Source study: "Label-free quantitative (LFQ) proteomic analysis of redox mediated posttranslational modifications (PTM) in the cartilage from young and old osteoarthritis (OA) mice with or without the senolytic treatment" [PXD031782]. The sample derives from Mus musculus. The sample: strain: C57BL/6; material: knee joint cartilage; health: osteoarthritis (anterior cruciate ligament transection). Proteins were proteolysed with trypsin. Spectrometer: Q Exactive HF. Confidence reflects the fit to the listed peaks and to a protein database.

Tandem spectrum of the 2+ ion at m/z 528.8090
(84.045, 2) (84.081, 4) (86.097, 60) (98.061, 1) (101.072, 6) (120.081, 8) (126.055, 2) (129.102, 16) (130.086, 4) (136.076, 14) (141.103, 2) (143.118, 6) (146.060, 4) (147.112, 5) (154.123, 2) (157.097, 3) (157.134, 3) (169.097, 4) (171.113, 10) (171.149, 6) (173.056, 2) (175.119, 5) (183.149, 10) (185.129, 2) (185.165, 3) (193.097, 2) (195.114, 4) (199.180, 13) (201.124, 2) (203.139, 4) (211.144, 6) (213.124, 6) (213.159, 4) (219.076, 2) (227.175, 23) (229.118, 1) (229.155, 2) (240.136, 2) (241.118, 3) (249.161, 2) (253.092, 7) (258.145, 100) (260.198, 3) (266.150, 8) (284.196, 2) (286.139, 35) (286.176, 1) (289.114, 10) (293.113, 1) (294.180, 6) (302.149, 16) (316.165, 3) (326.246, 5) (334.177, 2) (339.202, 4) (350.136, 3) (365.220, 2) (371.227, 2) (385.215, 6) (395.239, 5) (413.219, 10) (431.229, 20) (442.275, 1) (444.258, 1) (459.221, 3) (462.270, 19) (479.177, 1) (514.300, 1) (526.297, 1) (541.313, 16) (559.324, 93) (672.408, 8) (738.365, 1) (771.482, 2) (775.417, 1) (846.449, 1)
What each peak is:
| m/z | ion |
|---|---|
| 84.081 | immonium K-NH3 |
| 86.097 | immonium L/I |
| 120.081 | immonium F |
| 129.102 | y1-H2O |
| 130.086 | y1-NH3 |
| 141.103 | int PA-CO |
| 147.112 | y1 |
| 169.097 | int PA |
| 173.056 | b1 |
| 183.149 | int IP-CO |
| 185.165 | int LV-CO |
| 195.114 | int PP |
| 211.144 | int IP |
| 213.159 | int LV |
| 258.145 | a2 |
| 266.150 | int PPA |
| 286.139 | b2 |
| 294.180 | y2 |
| 316.165 | int PAF |
| 326.246 | int LVI |
| 365.220 | y3 |
| 385.215 | b3 |
| 413.219 | int PPAF |
| 444.258 | y4-H2O |
| 462.270 | y4 |
| 559.324 | y5 |
| 672.408 | y6 |
| 771.482 | y7 |
Plausible peptides:
- (cam)-DLVIPPAFK (90%)
Modified residues: carbamidomethylation on the N-terminus
Elemental formula: C51H81N11O13
Monoisotopic mass: 1055.6015 Da
Intensity explained: 65%
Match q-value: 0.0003
Protein's organism: Mus musculus
Neutral mass: 1055.603 Da
Residues the ladder does not order: none